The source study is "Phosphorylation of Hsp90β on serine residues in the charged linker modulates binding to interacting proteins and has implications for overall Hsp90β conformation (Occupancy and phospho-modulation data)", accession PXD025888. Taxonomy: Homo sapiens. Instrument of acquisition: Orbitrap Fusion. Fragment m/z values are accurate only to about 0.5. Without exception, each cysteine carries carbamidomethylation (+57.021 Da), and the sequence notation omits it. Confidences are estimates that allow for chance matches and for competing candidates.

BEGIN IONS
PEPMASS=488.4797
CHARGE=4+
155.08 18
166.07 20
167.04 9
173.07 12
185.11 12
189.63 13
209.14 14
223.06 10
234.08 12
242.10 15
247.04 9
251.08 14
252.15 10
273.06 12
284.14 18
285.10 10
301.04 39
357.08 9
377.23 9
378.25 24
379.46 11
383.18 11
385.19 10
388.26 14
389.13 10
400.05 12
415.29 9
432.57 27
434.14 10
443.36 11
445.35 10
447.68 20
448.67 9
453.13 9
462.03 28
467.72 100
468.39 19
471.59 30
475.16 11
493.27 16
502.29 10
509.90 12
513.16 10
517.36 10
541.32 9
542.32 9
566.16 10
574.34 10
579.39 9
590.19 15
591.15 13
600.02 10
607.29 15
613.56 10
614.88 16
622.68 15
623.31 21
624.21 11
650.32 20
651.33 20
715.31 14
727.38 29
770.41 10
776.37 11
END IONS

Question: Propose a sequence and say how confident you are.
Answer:
#1 YHVSYHHQEYNDGR(+10.01)K(+8.01) - 99%

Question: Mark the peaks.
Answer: 155.08 is y1; 378.25 is y3; 493.27 is y4; 607.29 is y5; 770.41 is y6; 651.33 is y10++; 776.37 is y12++; 301.04 is b2; 650.32 is b5